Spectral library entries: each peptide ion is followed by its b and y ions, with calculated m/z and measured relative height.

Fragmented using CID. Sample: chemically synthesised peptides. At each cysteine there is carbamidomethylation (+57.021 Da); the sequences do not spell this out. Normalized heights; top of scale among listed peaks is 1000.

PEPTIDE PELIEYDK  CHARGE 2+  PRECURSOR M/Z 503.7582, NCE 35
909.456 | 214 y7
860.404 | 117 b7
780.414 | 1000 y6
745.377 | 33 b6
667.330 | 368 y5
582.313 | 79 b5
554.246 | 207 y4
455.232 | 1 y7++
453.271 | 72 b4
425.203 | 208 y3
390.711 | 2 y6++
340.187 | 202 b3
334.169 | 2 y5++
262.140 | 34 y2
227.103 | 363 b2
147.113 | 17 y1

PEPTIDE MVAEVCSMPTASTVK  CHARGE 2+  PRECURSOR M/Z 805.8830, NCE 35
1479.718 | 8 y14
1464.653 | 105 b14
1380.650 | 65 y13
1365.585 | 106 b13
1309.613 | 69 y12
1264.537 | 34 b12
1180.570 | 310 y11
1177.505 | 100 b11
1106.468 | 21 b10
1081.502 | 874 y10
1005.420 | 42 b9
921.471 | 399 y9
908.367 | 259 b8
834.439 | 259 y8
777.327 | 921 b7
740.363 | 105 y14++
703.398 | 1000 y7
690.828 | 354 y13++
690.295 | 354 b6
655.310 | 72 y12++
606.346 | 74 y6
541.254 | 86 y10++
530.264 | 188 b5
505.298 | 63 y5
461.239 | 39 y9++
434.261 | 124 y4
431.196 | 135 b4
352.203 | 3 y7++
347.229 | 55 y3
302.153 | 71 b3
246.181 | 23 y2
231.116 | 24 b2

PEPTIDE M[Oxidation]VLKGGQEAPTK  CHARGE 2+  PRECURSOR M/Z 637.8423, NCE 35
1128.572 | 62 b11
1127.642 | 18 y11
1028.573 | 223 y10
1027.524 | 5 b10
930.471 | 316 b9
915.489 | 433 y9
859.434 | 276 b8
787.394 | 1000 y8
730.392 | 169 b7
730.373 | 169 y7
673.352 | 22 y6
602.333 | 40 b6
564.790 | 37 b11++
564.325 | 37 y11++
545.312 | 71 b5
545.293 | 71 y5
514.790 | 200 y10++
514.266 | 9 b10++
488.290 | 50 b4
465.739 | 41 b9++
458.248 | 78 y9++
430.221 | 9 b8++
416.250 | 511 y4
360.195 | 429 b3
345.213 | 483 y3
301.670 | 6 b6++
248.160 | 53 y2
247.111 | 127 b2

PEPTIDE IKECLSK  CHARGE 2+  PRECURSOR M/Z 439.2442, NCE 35
764.397 | 172 y6
731.376 | 358 b6
644.344 | 279 b5
636.302 | 1000 y5
531.260 | 51 b4
507.260 | 107 y4
382.702 | 360 y6++
371.229 | 90 b3
366.191 | 83 b6++
347.229 | 25 y3
266.133 | 28 b4++
254.133 | 7 y4++
242.186 | 344 b2
234.145 | 278 y2
147.113 | 182 y1

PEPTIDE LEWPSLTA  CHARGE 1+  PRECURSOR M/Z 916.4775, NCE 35
827.430 | 550 b7
803.393 | 16 y7
726.382 | 1000 b6
674.351 | 661 y6
613.298 | 40 b5
526.266 | 23 b4
488.271 | 802 y5
429.213 | 22 b3
391.219 | 4 y4
304.187 | 5 y3

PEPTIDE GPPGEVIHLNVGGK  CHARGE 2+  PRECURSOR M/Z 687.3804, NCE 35
1316.732 | 3 y13
1227.648 | 112 b13
1219.679 | 1000 y12
1170.627 | 89 b12
1122.627 | 344 y11
1113.605 | 218 b11
1065.605 | 77 y10
1014.537 | 131 b10
936.562 | 499 y9
900.494 | 297 b9
837.494 | 568 y8
787.410 | 242 b8
724.410 | 647 y7
658.870 | 587 y13++
650.351 | 444 b7
614.328 | 136 b13++
610.343 | 445 y12++
587.351 | 339 y6
585.817 | 216 b12++
557.306 | 127 b11++
537.267 | 263 b6
533.306 | 55 y10++
474.267 | 281 y5
438.198 | 187 b5
419.251 | 32 y8++
394.208 | 51 b8++
362.709 | 47 y7++
360.224 | 155 y4
309.156 | 44 b4
261.156 | 96 y3
252.134 | 51 b3
204.134 | 36 y2

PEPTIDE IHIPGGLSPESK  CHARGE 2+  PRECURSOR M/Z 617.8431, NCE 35
1121.595 | 1 y11
1088.573 | 5 b11
1001.541 | 22 b10
984.536 | 226 y10
872.499 | 393 b9
871.452 | 1000 y9
775.446 | 22 b8
774.399 | 13 y8
717.378 | 7 y7
688.414 | 11 b7
660.356 | 4 y6
575.330 | 6 b6
561.301 | 39 y11++
547.272 | 13 y5
544.790 | 2 b11++
518.309 | 6 b5
501.274 | 1 b10++
492.772 | 14 y10++
461.287 | 4 b4
460.240 | 23 y4
436.753 | 1 b9++
436.230 | 2 y9++
388.227 | 1 b8++
387.703 | 1 y8++
364.234 | 612 b3
359.193 | 1 y7++
344.711 | 1 b7++
288.169 | 1 b6++
251.150 | 304 b2
234.145 | 60 y2

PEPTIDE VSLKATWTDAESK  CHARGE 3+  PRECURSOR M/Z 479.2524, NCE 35
1073.563 | 2 b10
1008.463 | 7 y9
1002.525 | 5 b9
887.499 | 25 b8
836.378 | 18 y7
786.451 | 177 b7
668.841 | 867 y12++
650.299 | 405 y6
645.322 | 371 b12++
625.325 | 1000 y11++
601.806 | 97 b11++
600.372 | 160 b6
568.783 | 116 y10++
549.251 | 495 y5
537.285 | 41 b10++
504.735 | 7 y9++
501.766 | 122 b9++
499.324 | 13 b5
444.253 | 227 b8++
434.225 | 617 y4
428.287 | 54 b4
418.693 | 99 y7++
393.729 | 234 b7++
363.187 | 40 y3
325.653 | 252 y6++
300.689 | 21 b6++
300.192 | 21 b3
275.129 | 41 y5++
250.166 | 3 b5++
234.145 | 136 y2
187.108 | 193 b2
182.097 | 1 y3++
147.113 | 12 y1

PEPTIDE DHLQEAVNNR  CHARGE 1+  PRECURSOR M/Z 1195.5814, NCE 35
1080.554 | 1000 y9
1021.470 | 29 b9
943.496 | 15 y8
907.427 | 16 b8
830.411 | 7 y7
793.384 | 41 b7
702.353 | 8 y6
694.315 | 34 b6
623.278 | 18 b5
573.310 | 63 y5
502.273 | 3 y4
494.236 | 8 b4
403.205 | 2 y3
366.177 | 5 b3

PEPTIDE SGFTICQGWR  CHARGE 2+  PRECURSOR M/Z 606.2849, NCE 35
1067.509 | 6 y8
1037.451 | 104 b9
920.441 | 379 y7
851.372 | 62 b8
819.393 | 341 y6
794.350 | 71 b7
706.309 | 1000 y5
666.292 | 59 b6
562.769 | 15 y9++
546.278 | 172 y4
534.258 | 250 y8++
506.261 | 164 b5
418.220 | 194 y3
410.200 | 11 y6++
393.177 | 131 b4
361.198 | 114 y2
353.658 | 6 y5++
292.129 | 63 b3
175.119 | 26 y1

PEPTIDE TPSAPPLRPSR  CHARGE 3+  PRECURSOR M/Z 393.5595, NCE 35
917.520 | 1 b9
822.494 | 1 y7
820.468 | 1 b8
725.442 | 2 y6
664.366 | 1 b7
628.389 | 1 y5
551.282 | 2 b6
539.312 | 231 y10++
515.305 | 5 y4
502.780 | 3 b10++
490.785 | 1000 y9++
459.264 | 2 b9++
454.230 | 3 b5
447.269 | 144 y8++
411.751 | 433 y7++
410.737 | 11 b8++
363.224 | 22 y6++
359.204 | 10 y3
357.177 | 31 b4
314.698 | 2 y5++
286.140 | 12 b3
262.151 | 3 y2
258.156 | 2 y4++
199.108 | 188 b2
180.106 | 1 y3++
175.119 | 5 y1